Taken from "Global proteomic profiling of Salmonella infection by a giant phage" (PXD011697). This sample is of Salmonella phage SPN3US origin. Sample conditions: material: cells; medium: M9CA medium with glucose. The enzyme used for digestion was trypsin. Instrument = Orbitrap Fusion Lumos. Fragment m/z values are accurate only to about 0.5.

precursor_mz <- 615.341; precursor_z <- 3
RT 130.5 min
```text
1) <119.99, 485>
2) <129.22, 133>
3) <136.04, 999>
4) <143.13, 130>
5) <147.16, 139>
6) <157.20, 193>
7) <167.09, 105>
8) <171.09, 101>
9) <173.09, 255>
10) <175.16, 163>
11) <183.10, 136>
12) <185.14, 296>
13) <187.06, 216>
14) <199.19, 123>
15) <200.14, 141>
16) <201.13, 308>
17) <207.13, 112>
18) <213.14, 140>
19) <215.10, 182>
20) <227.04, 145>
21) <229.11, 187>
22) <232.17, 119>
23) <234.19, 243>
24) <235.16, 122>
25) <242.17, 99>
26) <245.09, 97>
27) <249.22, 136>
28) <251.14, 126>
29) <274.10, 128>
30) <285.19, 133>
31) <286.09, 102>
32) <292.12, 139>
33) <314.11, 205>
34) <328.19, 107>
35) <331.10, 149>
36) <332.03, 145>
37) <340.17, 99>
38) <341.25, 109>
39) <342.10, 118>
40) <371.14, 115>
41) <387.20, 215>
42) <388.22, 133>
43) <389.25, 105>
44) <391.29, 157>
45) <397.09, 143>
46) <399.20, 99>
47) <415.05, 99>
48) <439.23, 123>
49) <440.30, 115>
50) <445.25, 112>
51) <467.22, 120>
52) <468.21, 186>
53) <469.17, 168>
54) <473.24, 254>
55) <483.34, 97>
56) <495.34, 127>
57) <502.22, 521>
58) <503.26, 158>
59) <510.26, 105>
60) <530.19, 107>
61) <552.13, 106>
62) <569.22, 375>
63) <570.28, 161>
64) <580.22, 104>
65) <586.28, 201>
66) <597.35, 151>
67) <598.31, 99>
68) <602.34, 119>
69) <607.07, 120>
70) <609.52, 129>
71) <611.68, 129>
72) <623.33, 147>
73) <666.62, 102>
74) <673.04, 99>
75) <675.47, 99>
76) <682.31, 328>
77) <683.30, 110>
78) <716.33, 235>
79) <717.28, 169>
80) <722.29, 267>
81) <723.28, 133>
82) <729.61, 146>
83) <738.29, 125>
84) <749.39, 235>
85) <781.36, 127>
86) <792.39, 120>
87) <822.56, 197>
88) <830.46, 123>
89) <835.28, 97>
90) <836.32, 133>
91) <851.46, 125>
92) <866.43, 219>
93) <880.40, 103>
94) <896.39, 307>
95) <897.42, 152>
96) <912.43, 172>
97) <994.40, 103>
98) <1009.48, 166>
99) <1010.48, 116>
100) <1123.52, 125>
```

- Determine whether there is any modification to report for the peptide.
  No modifications to list.

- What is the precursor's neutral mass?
  1843.001 Da, which is the difference m/z − 1.00728 multiplied by 3.

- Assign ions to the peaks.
  175.16 y1 | 232.17 y2 | 331.10 y3 | 468.21 y4 | 569.22 y5 | 682.31 y6 | 781.36 y7 | 896.39 y8 | 1009.48 y9 | 675.47 y12^2 | 830.46 y14^2 | 722.29 b6 | 215.10 y2-NH3 | 314.11 b3-H2O or y3-NH3 | 835.28 b7 or b15^2 | 119.99 imm F | 136.04 imm Y | 570.28 y5 M+1 | 683.30 y6 M+1 | 723.28 b6 M+1 | 897.42 y8 M+1 | 1010.48 y9 M+1

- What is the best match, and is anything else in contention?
  PSFYQVLIDVLTHVGR
Estimated probability: 99%

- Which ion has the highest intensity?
  The signal at m/z 136.04 is annotated imm Y: the immonium ion of tyrosine.

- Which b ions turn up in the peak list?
  b6.